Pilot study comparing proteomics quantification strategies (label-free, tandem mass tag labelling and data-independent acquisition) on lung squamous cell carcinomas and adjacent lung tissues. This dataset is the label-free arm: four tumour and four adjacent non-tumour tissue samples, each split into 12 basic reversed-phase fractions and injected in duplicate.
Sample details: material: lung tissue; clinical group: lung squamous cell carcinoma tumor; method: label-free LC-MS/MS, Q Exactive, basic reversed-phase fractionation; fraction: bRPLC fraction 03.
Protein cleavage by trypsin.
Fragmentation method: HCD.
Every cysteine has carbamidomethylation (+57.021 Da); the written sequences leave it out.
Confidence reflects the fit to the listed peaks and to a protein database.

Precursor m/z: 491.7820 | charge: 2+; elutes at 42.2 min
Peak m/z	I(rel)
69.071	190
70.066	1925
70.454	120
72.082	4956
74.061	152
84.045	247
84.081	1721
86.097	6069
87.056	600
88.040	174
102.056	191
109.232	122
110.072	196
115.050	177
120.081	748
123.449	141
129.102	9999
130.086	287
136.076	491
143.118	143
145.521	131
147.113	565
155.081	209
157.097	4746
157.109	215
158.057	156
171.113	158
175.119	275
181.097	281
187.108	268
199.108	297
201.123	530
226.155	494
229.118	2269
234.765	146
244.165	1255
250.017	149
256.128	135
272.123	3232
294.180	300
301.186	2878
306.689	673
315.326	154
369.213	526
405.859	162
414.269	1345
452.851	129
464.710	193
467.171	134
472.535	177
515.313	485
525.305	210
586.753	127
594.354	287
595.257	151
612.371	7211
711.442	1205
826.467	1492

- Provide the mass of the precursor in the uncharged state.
  It is 981.549 Da, since (m/z − 1.00728) × 2 gives that value.

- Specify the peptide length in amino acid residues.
  Residues: 9.

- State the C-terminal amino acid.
  Lysine (K)

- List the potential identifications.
  [+43.0058]-IDVPTLGPK [near certain]

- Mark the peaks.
  * 70.07 = immonium P
* 72.08 = immonium V
* 74.06 = immonium T
* 84.08 = immonium K-NH3
* 86.10 = immonium L/I
* 88.04 = immonium D
* 129.10 = a_1+
* 130.09 = y_1-NH3+
* 143.12 = int(LG-CO)
* 147.11 = y_1+
* 155.08 = int(GP)
* 157.10 = b_1+
* 171.11 = int(LG)
* 181.10 = int(PT-H2O)
* 199.11 = int(PT)
* 226.16 = y_2-H2O+
* 244.17 = y_2+
* 272.12 = b_2+
* 301.19 = y_3+
* 306.69 = y_6++
* 369.21 = int(PTLG)
* 414.27 = y_4+
* 515.31 = y_5+
* 612.37 = y_6+
* 711.44 = y_7+
* 826.47 = y_8+

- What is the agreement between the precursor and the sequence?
  With a calculated m/z of 491.7820, the error comes to -0.1 ppm.